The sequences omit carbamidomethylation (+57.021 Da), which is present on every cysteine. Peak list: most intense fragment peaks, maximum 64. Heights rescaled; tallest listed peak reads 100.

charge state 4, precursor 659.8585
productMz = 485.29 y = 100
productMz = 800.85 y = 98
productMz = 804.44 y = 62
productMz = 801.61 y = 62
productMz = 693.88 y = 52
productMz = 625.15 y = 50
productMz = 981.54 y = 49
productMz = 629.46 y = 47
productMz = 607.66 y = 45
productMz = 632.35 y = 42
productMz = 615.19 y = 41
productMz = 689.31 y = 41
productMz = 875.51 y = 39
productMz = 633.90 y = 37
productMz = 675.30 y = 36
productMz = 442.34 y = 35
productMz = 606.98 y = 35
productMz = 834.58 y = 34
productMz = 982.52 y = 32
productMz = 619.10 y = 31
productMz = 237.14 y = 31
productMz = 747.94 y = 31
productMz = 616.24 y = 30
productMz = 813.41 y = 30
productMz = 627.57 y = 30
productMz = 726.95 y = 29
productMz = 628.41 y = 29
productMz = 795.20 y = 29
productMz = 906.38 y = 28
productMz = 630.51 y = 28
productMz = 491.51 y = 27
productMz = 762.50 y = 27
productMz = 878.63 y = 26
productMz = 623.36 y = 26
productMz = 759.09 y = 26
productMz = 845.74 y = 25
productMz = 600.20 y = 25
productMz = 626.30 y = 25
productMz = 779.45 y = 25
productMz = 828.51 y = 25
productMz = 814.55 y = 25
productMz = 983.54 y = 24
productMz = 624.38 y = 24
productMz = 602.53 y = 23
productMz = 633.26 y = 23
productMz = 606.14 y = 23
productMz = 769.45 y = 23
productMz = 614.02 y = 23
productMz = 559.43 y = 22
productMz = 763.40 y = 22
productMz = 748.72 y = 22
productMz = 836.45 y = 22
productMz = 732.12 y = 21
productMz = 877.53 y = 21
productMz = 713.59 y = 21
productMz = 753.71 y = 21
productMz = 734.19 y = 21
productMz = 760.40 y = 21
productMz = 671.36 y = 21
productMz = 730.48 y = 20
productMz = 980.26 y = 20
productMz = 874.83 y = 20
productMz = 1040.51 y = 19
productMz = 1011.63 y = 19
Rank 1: HVSAYGPGLSHGM[Oxidation]VNK[Label:2H(4)]PATFTIVTK[Label:2H(4)] (99%)
Mods: oxidation on M13, a SILAC label on K16 and a SILAC label on K25; Chemical formula: C118H178[2H]8N32O34S; Explained intensity: 30%; Bond coverage: 8 of 24; From protein: Filamin-C (FLNC, Q14315); Location: 1861-1885; Taxon: Homo sapiens; Neutral mass: 2635.405 Da; Residues whose order the peaks leave open: H1-V2, S3-Y5, P7-G8, L9-S10, H11-N15, P17-A18, T19-K25
Fragment ions:
ion	m/z
y7	813.41
y9	981.54
y9^2+	491.51
y15^2+	834.58
y19^2+	1011.63
y20^2+	1040.51
y20^3+	693.88
y23^3+	800.85
b2	237.14
b6	615.19
b8	769.45
b10^2+	485.29
b15^2+	762.50
b16^2+	828.51
y9 M+1	982.52

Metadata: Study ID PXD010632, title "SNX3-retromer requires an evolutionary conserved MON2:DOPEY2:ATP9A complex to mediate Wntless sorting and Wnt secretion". The sample comes from Homo sapiens. Sample details: strain: RPE-1; material: cell lysate; extract: GFP nanotrap immunoprecipitation; silac channels: GFP (light), GFP-SNX3 (medium), GFP-SNX12 (heavy). Digestion enzyme: trypsin. Instrument and fragmentation method: LTQ Orbitrap Velos, CID. Low-resolution MS/MS; allow 0.5 m/z on fragment masses.